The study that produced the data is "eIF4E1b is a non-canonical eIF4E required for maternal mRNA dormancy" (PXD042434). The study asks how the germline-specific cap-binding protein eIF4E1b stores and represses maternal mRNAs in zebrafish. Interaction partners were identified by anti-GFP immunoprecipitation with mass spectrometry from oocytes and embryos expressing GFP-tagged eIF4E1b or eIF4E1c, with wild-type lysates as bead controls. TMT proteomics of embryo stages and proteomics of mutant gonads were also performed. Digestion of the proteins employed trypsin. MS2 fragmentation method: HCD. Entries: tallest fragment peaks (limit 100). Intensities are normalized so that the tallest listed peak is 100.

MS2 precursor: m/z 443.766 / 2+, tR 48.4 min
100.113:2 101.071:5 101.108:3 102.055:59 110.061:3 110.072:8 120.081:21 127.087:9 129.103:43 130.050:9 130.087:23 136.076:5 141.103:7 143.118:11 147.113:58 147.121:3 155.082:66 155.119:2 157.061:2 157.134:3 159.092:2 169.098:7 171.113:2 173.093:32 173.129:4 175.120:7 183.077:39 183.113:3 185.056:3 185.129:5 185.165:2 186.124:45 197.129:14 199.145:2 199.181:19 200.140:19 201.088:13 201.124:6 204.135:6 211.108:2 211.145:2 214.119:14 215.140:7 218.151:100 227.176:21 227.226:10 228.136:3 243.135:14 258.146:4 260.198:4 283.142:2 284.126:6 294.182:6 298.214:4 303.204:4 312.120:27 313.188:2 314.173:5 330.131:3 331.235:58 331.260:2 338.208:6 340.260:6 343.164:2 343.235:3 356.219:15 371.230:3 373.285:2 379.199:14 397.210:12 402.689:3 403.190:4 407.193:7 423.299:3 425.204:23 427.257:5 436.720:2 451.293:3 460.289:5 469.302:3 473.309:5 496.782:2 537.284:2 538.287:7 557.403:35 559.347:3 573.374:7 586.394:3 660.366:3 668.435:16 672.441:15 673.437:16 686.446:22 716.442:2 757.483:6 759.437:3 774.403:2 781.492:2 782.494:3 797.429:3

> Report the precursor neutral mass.
Applying (m/z − 1.00728) × 2 yields 885.517 Da.

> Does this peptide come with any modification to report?
No.

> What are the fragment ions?
- 147.113: y1
- 218.151: y2
- 331.235: y3
- 557.403: y5
- 686.446: y6
- 757.483: y7
- 201.088: b2
- 330.131: b3
- 129.103: y1-H2O
- 130.087: y1-NH3
- 200.140: y2-H2O
- 201.124: y2-NH3
- 668.435: y6-H2O
- 183.077: b2-H2O
- 312.120: b3-H2O
- 425.204: b4-H2O
- 538.287: b5-H2O
- 102.055: a1
- 173.093: a2
- 157.134: int. IA-CO
- 185.129: int. IA
- 199.181: int. LL-CO
- 215.140: int. EL-CO
- 227.176: int. LL
- 243.135: int. EL
- 298.214: int. LIA
- 314.173: int. AEL
- 338.208: int. ELL-H2O
- 340.260: int. LLI
- 356.219: int. ELL
- 427.257: int. AELL
- 469.302: int. ELLI
- 101.108: imm(K)

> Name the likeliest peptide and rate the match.
1) EAELLIAK [99%]

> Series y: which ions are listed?
y1, y2, y3, y5, y6 and y7.

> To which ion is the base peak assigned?
The signal at m/z 218.151 corresponds to y2, namely the last 2 residues (AK), charge 1+.